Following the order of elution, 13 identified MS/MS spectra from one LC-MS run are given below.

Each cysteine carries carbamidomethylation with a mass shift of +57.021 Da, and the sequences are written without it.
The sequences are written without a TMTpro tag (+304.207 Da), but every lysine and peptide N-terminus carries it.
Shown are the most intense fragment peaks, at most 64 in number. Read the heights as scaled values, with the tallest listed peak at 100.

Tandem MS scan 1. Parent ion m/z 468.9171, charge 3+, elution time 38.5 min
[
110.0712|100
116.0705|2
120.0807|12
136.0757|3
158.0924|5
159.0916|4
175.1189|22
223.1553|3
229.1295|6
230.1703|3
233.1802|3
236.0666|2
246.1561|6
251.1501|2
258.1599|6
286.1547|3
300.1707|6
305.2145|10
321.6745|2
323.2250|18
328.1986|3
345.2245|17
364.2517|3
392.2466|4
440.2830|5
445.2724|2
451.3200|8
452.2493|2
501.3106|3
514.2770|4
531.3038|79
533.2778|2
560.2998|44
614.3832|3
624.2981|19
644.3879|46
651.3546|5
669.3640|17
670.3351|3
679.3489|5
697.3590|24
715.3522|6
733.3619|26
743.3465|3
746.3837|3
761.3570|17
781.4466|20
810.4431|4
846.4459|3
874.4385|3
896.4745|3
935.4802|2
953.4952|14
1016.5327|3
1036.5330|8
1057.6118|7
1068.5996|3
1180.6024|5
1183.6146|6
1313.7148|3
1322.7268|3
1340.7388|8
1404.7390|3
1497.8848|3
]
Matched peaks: 110.07 [imm H]; 531.30 [y4+]; 644.39 [y5+]; 560.30 [b3-CH4SO+]; 733.36 [a4+]; 697.36 [b4-CH4SO+]; 175.12 [y1+]; 781.45 [y6+]; 624.30 [b3+]; 345.22 [y3+]; 761.36 [b4+]; 953.50 [y8+]; 305.21 [intact tag]; 246.16 [y2+]; 229.13 [y2-NH3+]; 258.16 [int(WV-CO)]; 300.17 [int(LW)]; 158.09 [y1-NH3+]; 514.28 [y4-NH3+]; 159.09 [imm W]; 810.44 [b5-CH4SO+]; 328.20 [y3-NH3+]; 846.45 [a5+]; 743.35 [b4-H2O+]; 223.16 [int(HL-CO)]; 874.44 [b5+]; 1404.74 [parent+]; 286.15 [int(WV)]; 896.47 [y7+]; 251.15 [int(HL)]; 445.27 [b2-CH4SO+]; 452.25 [b1+]; 935.48 [y8-H2O+]
Rank 1: M(+15.99)GDHLWVAR
Probability correct: 99%
Formula: C56[13C]7H98N16[15N]2O16S; Matched intensity: 76%; Measured neutral mass: 1403.729 Da

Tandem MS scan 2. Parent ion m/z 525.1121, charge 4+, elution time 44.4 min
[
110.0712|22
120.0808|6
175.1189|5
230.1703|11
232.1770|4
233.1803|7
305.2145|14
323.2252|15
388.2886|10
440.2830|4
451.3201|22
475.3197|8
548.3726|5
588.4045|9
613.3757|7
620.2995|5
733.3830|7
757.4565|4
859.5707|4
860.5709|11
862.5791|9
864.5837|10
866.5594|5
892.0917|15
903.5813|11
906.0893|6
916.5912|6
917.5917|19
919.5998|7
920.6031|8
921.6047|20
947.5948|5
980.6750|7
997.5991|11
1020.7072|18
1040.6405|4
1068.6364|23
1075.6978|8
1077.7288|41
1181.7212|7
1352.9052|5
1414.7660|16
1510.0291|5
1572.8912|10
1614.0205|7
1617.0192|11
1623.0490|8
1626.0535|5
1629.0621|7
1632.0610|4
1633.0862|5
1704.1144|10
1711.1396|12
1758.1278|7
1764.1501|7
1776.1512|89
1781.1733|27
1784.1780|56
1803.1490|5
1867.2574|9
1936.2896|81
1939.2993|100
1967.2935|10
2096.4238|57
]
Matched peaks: 1077.73 [y4+]; 451.32 [y1+]; 1020.71 [b4+]; 305.21 [intact tag]; 588.40 [b3+]; 475.32 [b2+]; 980.68 [y3+]; 1510.03 [y5+]
Rank 1: GLIKPPKK
Probability correct: 90%
Formula: C74[13C]28H177N15[15N]8O21; Matched intensity: 13%; Measured neutral mass: 2096.419 Da

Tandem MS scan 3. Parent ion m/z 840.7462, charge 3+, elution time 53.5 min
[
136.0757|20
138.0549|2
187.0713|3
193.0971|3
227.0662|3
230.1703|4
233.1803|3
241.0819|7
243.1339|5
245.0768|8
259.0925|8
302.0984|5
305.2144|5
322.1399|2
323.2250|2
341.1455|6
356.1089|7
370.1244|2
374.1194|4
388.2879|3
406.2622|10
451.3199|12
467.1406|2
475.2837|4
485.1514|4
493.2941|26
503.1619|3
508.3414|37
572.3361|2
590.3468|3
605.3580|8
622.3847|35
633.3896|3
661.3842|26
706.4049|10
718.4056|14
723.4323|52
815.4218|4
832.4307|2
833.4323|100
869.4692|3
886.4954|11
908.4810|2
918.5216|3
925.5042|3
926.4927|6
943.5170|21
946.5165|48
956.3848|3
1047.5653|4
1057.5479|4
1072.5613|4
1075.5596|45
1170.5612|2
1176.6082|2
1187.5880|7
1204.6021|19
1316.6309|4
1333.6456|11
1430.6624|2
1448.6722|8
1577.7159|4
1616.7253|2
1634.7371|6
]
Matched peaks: 833.43 [b6+]; 723.43 [y4+]; 946.52 [b7+]; 1075.56 [b8+]; 508.34 [y2+]; 622.38 [y3+]; 661.38 [b4+]; 493.29 [b2+]; 943.52 [y6+]; 136.08 [imm Y]; 1204.60 [b9+]; 718.41 [b5+]; 451.32 [y1+]; 1333.65 [b10+]; 886.50 [y5+]; 406.26 [b1+]; 706.40 [y4-NH3+]; 245.08 [int(ED)]; 259.09 [int(EE)]; 1448.67 [b11+]; 605.36 [y3-NH3+]; 356.11 [int(EED-H2O)]; 1187.59 [y8+]; 241.08 [int(EE-H2O)]; 341.15 [int(PAGD)]; 926.49 [y6-NH3+]; 1634.74 [b13+]; 302.10 [int(DEG)]; 243.13 [int(LE)]; 305.21 [intact tag]; 475.28 [b2-H2O+]; 815.42 [b6-H2O+]; 1057.55 [b8-H2O+]; 1047.57 [a8+]; 1072.56 [y7+]; 1577.72 [b12+]; 1316.63 [y9+]; 374.12 [int(EED)]; 633.39 [a4+]; 187.07 [int(EG)]; 869.47 [y5-NH3+]; 925.50 [y6-H2O+]; 590.35 [b3+]; 503.16 [int(EEED)]; 918.52 [a7+]; 227.07 [int(ED-H2O)]; 1176.61 [a9+]; 1430.66 [b11-H2O+]; 322.14 [int(GYT)]; 572.34 [b3-H2O+]; 1616.73 [b13-H2O+]; 1170.56 [y8-NH3+]
Rank 1: TSPAGDLEEEDEGYTNGK
Probability correct: 99%
Formula: C94[13C]14H168N22[15N]4O42; Matched intensity: 95%; Measured neutral mass: 2519.217 Da

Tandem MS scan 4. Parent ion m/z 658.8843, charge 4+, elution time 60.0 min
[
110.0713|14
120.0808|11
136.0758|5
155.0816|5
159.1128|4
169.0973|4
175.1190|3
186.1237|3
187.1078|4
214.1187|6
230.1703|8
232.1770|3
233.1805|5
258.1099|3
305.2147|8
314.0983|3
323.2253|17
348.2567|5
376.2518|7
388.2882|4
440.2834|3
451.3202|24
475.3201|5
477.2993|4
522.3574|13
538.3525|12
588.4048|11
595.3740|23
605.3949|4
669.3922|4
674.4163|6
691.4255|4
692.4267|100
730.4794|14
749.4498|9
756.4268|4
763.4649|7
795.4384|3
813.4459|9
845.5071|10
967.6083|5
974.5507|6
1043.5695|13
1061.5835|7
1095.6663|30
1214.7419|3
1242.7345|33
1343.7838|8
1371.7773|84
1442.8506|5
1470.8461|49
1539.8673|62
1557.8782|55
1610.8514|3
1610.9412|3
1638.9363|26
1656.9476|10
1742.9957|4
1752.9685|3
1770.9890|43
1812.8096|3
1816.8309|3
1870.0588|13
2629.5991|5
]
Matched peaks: 692.43 [y4+]; 1371.78 [b6+]; 1539.87 [b8-H2O+]; 1557.88 [b8+]; 1470.85 [b7+]; 1770.99 [b10+]; 1242.73 [b5+]; 1095.67 [b4+]; 1638.94 [b9-H2O+]; 451.32 [y1+]; 595.37 [y3+]; 1870.06 [b11+]; 538.35 [y2+]; 120.08 [imm F]; 1656.95 [b9+]; 845.51 [y6-NH3+]; 305.21 [intact tag]; 1343.78 [a6+]; 763.46 [y5+]; 674.42 [y4-H2O+]; 214.12 [int(VN)]; 967.61 [b3+]; 1442.85 [a7+]; 155.08 [int(PG)]; 187.11 [int(VS)]; 159.11 [int(VS-CO)]; 1743.00 [a10+]; 169.10 [int(AP)]; 186.12 [int(VN-CO)]; 1752.97 [b10-H2O+]; 1214.74 [a5+]; 258.11 [int(EQ)]
Rank 1: KTEQFEVSVNVAPGSK
Probability correct: 99%
Formula: C99[13C]21H197N23[15N]6O35; Matched intensity: 77%; Measured neutral mass: 2631.508 Da

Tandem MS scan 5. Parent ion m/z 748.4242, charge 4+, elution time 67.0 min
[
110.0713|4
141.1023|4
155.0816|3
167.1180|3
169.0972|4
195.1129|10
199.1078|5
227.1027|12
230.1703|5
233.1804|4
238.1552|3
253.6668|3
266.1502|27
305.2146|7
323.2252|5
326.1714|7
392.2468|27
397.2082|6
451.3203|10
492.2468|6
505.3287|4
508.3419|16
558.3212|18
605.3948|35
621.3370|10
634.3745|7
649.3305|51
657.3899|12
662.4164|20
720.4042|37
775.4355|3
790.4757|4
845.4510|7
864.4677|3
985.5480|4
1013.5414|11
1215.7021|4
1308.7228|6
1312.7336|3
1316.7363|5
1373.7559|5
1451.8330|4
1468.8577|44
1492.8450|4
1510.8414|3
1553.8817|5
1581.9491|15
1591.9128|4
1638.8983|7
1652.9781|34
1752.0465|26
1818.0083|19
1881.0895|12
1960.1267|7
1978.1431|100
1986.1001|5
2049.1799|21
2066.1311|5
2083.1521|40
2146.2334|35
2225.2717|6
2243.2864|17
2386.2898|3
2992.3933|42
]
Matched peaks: 1978.14 [y17+]; 649.33 [b3+]; 1468.86 [y12+]; 2146.23 [y19+]; 605.39 [y3+]; 1652.98 [y14+]; 392.25 [b1+]; 266.15 [int(PPA)]; 1752.05 [y15+]; 2049.18 [y18+]; 662.42 [y4+]; 2243.29 [y20+]; 508.34 [y2+]; 1581.95 [y13+]; 1881.09 [y16+]; 227.10 [int(PE)]; 1013.54 [b7+]; 195.11 [int(PP)]; 621.34 [a3+]; 451.32 [y1+]; 845.45 [b5+]; 326.17 [int(PEV)]; 1960.13 [y17-H2O+]; 305.21 [intact tag]; 492.25 [int(PPAPE)]; 397.21 [int(APEV)]; 2225.27 [y20-H2O+]; 199.11 [int(PE-CO)]; 1215.70 [y10+]; 1451.83 [y12-NH3+]; 790.48 [y6+]; 985.55 [a7+]; 141.10 [int(PA-CO)]; 169.10 [int(PA)]; 2386.29 [b21+]; 155.08 [int(GP)]; 167.12 [int(PP-CO)]
Rank 1: SPCVPPAPEVALPRPVTQGAGPGK
Probability correct: 99%
Formula: C121[13C]14H222N32[15N]4O37S; Matched intensity: 70%; Measured neutral mass: 2989.668 Da

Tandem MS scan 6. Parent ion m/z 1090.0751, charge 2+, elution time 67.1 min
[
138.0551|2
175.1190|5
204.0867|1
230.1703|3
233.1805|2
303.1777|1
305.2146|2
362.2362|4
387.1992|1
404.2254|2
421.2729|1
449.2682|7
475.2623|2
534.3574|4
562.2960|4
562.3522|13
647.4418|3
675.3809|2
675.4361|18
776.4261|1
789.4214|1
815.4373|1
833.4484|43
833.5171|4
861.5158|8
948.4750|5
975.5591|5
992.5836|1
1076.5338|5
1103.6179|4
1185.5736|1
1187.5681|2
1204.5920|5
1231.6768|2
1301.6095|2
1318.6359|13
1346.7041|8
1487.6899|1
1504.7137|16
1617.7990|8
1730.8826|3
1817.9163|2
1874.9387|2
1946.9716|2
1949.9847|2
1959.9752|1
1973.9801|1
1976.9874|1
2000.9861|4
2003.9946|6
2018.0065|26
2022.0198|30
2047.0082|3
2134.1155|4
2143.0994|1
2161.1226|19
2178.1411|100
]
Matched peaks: 833.45 [y8+]; 675.44 [b4+]; 1504.71 [y13+]; 562.35 [b3+]; 1318.64 [y12+]; 1617.80 [y14+]; 861.52 [b5+]; 1346.70 [b9+]; 449.27 [b2+]; 975.56 [b6+]; 175.12 [y1+]; 948.48 [y9+]; 1204.59 [y11+]; 1076.53 [y10+]; 1103.62 [b7+]; 562.30 [y5+]; 833.52 [a5+]; 362.24 [b1+]; 534.36 [a3+]; 1730.88 [y15+]; 647.44 [a4+]; 1301.61 [y12-NH3+]; 675.38 [y6+]; 1817.92 [y16+]; 1231.68 [b8+]; 1187.57 [y11-NH3+]; 475.26 [y4+]; 404.23 [y3+]; 305.21 [intact tag]; 815.44 [y8-H2O+]; 1487.69 [y13-NH3+]; 303.18 [y2+]; 776.43 [y7+]; 421.27 [a2+]; 387.20 [y3-NH3+]
Rank 1: GSLLWNQQDGTLSATQR
Probability correct: 99%
Formula: C87[13C]7H152N26[15N]2O31; Matched intensity: 49%; Measured neutral mass: 2178.136 Da

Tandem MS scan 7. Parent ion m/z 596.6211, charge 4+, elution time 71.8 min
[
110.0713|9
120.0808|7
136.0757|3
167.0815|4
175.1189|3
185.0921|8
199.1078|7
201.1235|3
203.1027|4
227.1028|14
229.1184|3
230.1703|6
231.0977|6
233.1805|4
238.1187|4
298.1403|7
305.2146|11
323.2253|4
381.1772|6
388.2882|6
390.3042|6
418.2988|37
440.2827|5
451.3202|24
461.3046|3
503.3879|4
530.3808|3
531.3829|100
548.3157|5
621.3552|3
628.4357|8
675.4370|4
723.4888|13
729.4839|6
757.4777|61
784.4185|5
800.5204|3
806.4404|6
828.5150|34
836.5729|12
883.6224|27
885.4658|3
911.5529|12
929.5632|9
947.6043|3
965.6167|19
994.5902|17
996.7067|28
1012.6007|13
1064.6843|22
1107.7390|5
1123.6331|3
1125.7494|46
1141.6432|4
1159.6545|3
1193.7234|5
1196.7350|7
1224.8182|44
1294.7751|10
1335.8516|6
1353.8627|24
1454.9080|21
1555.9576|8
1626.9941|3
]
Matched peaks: 531.38 [b2+]; 757.48 [b4+]; 1125.75 [y4+]; 1224.82 [y5+]; 418.30 [b1+]; 828.52 [b5+]; 996.71 [y3+]; 883.62 [y2+]; 451.32 [y1+]; 1353.86 [y6+]; 1454.91 [y7+]; 227.10 [int(PE)]; 1012.60 [b7-H2O+]; 911.55 [b6-H2O+]; 305.21 [intact tag]; 929.56 [b6+]; 185.09 [int(TT-H2O)]; 1555.96 [y8+]; 628.44 [b3+]; 298.14 [int(PEA)]; 199.11 [int(PE-CO)]; 231.10 [int(TE)]; 390.30 [a1+]; 1335.85 [y6-H2O+]; 729.48 [a4+]; 1107.74 [y4-H2O+]; 1141.64 [b8-H2O+]; 203.10 [int(TT)]; 675.44 [int(EIK)]; 503.39 [a2+]; 1626.99 [y9+]; 229.12 [int(EV)]; 201.12 [int(EV-CO)]; 1159.65 [b8+]; 800.52 [a5+]
Rank 1: LLPEATTEVEIKK
Probability correct: 99%
Formula: C90[13C]21H190N18[15N]6O31; Matched intensity: 75%; Measured neutral mass: 2382.455 Da

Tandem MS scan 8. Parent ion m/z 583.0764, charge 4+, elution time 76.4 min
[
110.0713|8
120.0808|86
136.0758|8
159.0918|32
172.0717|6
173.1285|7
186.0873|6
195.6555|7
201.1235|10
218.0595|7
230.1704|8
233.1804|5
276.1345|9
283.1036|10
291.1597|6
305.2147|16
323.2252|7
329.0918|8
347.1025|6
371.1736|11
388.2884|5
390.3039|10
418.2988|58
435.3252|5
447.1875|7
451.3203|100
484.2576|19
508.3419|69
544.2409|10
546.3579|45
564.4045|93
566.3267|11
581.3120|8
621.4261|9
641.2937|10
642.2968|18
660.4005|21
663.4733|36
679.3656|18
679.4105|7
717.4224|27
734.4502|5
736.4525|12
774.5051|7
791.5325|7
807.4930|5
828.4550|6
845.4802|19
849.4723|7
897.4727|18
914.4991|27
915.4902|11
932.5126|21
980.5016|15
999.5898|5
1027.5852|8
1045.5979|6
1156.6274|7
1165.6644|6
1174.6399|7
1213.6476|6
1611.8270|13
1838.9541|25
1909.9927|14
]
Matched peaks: 451.32 [y1+]; 564.40 [y2+]; 120.08 [imm F]; 418.30 [b1+]; 546.36 [b2+]; 663.47 [y3+]; 717.42 [b4+]; 914.50 [b6-H2O+]; 932.51 [b6+]; 660.40 [b3+]; 845.48 [b5+]; 305.21 [intact tag]; 915.49 [b6-NH3+]; 201.12 [int(SL)]; 390.30 [a1+]; 276.13 [int(FQ)]; 329.09 [int(EGC-H2O)]; 1027.59 [b7-H2O+]; 1156.63 [b8-H2O+]; 791.53 [y4+]; 774.51 [y4-NH3+]; 173.13 [int(SL-CO)]; 1174.64 [b8+]; 218.06 [int(GC)]; 186.09 [int(GQ)]; 828.46 [b5-NH3+]; 347.10 [int(EGC)]; 172.07 [int(NG)]; 1045.60 [b7+]; 1213.65 [b9-H2O+]
Rank 1: IQNGQSLEGCFQVIK
Probability correct: 99%
Formula: C90[13C]14H171N23[15N]4O30S; Matched intensity: 62%; Measured neutral mass: 2328.276 Da

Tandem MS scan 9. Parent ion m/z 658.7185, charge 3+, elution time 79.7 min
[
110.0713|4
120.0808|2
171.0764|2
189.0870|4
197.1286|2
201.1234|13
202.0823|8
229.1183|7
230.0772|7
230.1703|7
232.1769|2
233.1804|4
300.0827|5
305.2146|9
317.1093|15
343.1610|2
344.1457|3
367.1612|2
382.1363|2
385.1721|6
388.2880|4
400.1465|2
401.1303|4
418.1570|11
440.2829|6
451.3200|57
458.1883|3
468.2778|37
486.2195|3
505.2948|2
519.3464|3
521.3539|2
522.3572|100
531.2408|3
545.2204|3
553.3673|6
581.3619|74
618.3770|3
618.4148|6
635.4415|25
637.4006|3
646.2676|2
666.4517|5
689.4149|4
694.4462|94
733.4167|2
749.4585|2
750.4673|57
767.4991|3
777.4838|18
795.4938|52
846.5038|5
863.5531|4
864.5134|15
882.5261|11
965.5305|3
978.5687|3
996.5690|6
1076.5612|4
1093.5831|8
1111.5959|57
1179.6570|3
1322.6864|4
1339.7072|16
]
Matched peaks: 522.36 [y2+]; 694.45 [b3+]; 581.36 [b2+]; 1111.60 [b7+]; 451.32 [y1+]; 750.47 [y4+]; 795.49 [b4+]; 468.28 [b1+]; 635.44 [y3+]; 777.48 [b4-H2O+]; 1339.71 [b9+]; 317.11 [int(SND)]; 864.51 [b5-H2O+]; 201.12 [int(DI-CO)]; 418.16 [int(TSND)]; 882.53 [b5+]; 305.21 [intact tag]; 202.08 [int(SN)]; 1093.58 [b7-H2O+]; 230.08 [int(ND)]; 229.12 [int(DI)]; 553.37 [a2+]; 440.28 [a1+]; 618.41 [y3-NH3+]; 996.57 [b6+]; 666.45 [a3+]; 189.09 [int(TS)]; 863.55 [y5+]; 1322.69 [b9-NH3+]; 767.50 [a4+]; 1179.66 [y8+]; 344.15 [int(DID)]; 458.19 [int(NDID)]; 171.08 [int(TS-H2O)]; 343.16 [int(NDI)]
Rank 1: YILTSNDIDIAK
Probability correct: 99%
Formula: C77[13C]14H150N16[15N]4O27; Matched intensity: 89%; Measured neutral mass: 1973.134 Da

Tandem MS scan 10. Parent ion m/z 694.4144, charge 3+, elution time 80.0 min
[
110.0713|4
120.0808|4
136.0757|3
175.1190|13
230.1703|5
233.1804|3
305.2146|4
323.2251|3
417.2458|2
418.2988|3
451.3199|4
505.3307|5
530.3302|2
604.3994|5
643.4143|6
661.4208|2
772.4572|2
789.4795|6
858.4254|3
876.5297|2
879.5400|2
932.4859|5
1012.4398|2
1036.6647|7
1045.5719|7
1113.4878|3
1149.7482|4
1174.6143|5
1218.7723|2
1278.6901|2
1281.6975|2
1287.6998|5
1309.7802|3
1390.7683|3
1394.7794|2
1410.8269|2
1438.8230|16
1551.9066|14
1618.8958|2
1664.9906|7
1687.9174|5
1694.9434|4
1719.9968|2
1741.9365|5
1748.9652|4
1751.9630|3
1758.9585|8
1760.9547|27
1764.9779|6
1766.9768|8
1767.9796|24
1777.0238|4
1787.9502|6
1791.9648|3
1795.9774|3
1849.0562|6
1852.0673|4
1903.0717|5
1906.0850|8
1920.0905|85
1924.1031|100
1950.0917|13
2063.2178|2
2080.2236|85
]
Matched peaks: 1438.82 [b7+]; 1551.91 [b8+]; 175.12 [y1+]; 1045.57 [y8+]; 1036.66 [b4+]; 1664.99 [b9+]; 643.41 [y5+]; 1174.61 [y9+]; 932.49 [y7+]; 1287.70 [y10+]; 1149.75 [b5+]; 305.21 [intact tag]; 1309.78 [b6+]; 1410.83 [a7+]; 530.33 [y4+]; 772.46 [y6+]; 1720.00 [y11+]; 417.25 [y3+]
Rank 1: GKLEICELLLER
Probability correct: 99%
Formula: C80[13C]14H163N19[15N]4O26S; Matched intensity: 18%; Measured neutral mass: 2080.221 Da

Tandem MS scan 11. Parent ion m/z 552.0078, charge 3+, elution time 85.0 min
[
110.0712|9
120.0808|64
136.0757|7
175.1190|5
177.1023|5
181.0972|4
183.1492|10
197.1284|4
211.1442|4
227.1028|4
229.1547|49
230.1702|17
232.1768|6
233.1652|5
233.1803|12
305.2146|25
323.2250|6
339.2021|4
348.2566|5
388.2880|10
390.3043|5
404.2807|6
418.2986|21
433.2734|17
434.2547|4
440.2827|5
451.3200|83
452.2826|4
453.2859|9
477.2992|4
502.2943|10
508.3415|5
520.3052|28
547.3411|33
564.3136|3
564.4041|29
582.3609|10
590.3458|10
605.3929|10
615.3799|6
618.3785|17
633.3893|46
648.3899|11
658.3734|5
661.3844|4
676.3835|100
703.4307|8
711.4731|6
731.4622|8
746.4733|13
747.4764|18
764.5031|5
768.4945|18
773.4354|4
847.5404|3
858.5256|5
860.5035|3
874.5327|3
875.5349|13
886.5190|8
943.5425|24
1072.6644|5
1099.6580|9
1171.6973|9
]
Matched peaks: 676.38 [b3+]; 451.32 [y1+]; 120.08 [imm F]; 547.34 [b2+]; 564.40 [y2+]; 305.21 [intact tag]; 943.54 [b6+]; 418.30 [b1+]; 768.49 [y4+]; 648.39 [a3+]; 183.15 [int(PL-CO)]; 886.52 [b5+]; 711.47 [y3+]; 390.30 [a1+]; 658.37 [b3-H2O+]; 858.53 [a5+]; 227.10 [int(EP)]; 773.44 [b4+]; 211.14 [int(PL)]
Rank 1: LEEPLGFIK
Probability correct: 99%
Formula: C66[13C]14H130N12[15N]4O20; Matched intensity: 51%; Measured neutral mass: 1653.002 Da

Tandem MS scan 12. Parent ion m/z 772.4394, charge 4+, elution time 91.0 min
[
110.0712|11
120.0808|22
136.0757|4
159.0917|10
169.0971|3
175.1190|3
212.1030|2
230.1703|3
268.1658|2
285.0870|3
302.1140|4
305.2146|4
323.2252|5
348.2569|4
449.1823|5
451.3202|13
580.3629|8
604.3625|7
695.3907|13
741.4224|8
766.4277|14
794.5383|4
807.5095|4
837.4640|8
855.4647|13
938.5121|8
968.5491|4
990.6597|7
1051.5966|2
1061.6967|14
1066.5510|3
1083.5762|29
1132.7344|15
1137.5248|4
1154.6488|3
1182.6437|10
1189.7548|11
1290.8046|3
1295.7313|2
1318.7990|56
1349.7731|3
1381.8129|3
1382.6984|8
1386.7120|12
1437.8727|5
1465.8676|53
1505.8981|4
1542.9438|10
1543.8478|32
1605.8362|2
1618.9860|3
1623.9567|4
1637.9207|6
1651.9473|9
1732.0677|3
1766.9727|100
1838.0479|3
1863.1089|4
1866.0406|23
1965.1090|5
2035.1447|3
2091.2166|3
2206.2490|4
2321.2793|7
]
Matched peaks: 1766.97 [b11+]; 1318.80 [b8+]; 1465.87 [b9+]; 1866.04 [b12+]; 120.08 [imm F]; 1132.73 [b6+]; 766.43 [y4+]; 1061.70 [b5+]; 451.32 [y1+]; 695.39 [y3+]; 1189.75 [b7+]; 159.09 [imm W]; 1651.95 [b10+]; 837.46 [y5+]; 938.51 [y6+]; 580.36 [y2+]; 990.66 [b4+]; 1965.11 [b13+]; 449.18 [int(FWD)]; 1437.87 [a9+]; 794.54 [b2+]; 302.11 [int(WD)]; 1623.96 [a10+]; 305.21 [intact tag]; 1290.80 [a8+]; 1838.05 [a12+]; 1051.60 [y7+]; 268.17 [int(PVA)]
Rank 1: GKPVAAGEFWDVVAITAADEK
Probability correct: 99%
Formula: C123[13C]21H227N27[15N]6O40; Matched intensity: 64%; Measured neutral mass: 3085.728 Da

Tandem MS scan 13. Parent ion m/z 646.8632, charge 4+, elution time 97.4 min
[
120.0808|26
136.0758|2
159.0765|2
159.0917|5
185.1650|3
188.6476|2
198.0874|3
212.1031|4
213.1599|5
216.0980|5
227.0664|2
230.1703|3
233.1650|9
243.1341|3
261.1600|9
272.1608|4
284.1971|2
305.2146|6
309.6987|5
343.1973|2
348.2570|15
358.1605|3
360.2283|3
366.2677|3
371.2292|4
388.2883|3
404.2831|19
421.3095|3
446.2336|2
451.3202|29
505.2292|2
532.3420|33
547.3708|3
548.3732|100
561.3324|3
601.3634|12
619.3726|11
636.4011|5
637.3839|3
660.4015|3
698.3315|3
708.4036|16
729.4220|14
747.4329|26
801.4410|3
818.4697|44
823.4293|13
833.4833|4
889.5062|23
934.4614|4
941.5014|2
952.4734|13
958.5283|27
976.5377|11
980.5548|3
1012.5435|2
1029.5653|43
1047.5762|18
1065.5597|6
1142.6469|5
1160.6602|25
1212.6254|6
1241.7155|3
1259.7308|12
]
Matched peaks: 548.37 [y2+]; 818.47 [b5+]; 1029.57 [b8-H2O+]; 532.34 [b2+]; 451.32 [y1+]; 958.53 [b7-H2O+]; 747.43 [b4+]; 120.08 [imm F]; 1160.66 [b9+]; 889.51 [b6+]; 404.28 [b1+]; 1047.58 [b8+]; 708.40 [y3+]; 729.42 [b4-H2O+]; 952.47 [y5+]; 823.43 [y4+]; 601.36 [b3-H2O+]; 1259.73 [b10+]; 619.37 [b3+]; 976.54 [b7+]; 261.16 [int(IF)]; 233.17 [int(IF-CO)]; 1212.63 [y7+]; 1065.56 [y6+]; 305.21 [intact tag]; 1142.65 [b9-H2O+]; 213.16 [int(LV)]; 216.10 [int(QS)]; 934.46 [y5-H2O+]; 371.23 [int(SALV)]; 272.16 [int(SAL)]; 1241.72 [b10-H2O+]; 198.09 [int(QS-H2O)]; 185.17 [int(LV-CO)]; 360.23 [int(VIF)]; 243.13 [int(IE)]; 801.44 [b5-NH3+]; 358.16 [int(IED)]; 284.20 [int(ALV)]; 505.23 [int(FIED)]; 343.20 [int(ASAL)]; 159.08 [int(AS)]
Rank 1: VQSQAASALVIFIEDCPK
Probability correct: 99%
Formula: C103[13C]14H192N24[15N]4O34S; Matched intensity: 88%; Measured neutral mass: 2583.424 Da

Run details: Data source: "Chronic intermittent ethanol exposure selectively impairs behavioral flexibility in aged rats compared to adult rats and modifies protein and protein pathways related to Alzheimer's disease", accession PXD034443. Organism: Rattus norvegicus. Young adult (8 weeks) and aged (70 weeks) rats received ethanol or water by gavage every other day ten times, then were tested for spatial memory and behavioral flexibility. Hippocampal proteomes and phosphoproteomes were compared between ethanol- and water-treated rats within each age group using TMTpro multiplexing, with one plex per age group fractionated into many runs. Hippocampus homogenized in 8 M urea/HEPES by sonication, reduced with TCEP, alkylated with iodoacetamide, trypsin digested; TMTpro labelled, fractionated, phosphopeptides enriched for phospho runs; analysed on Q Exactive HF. The sample: material: hippocampus; time: aged (70 weeks old at start); tmt mix: ethanol gavage and water gavage rats; fraction: 7. For digestion, trypsin was used. Measured on Q Exactive HF.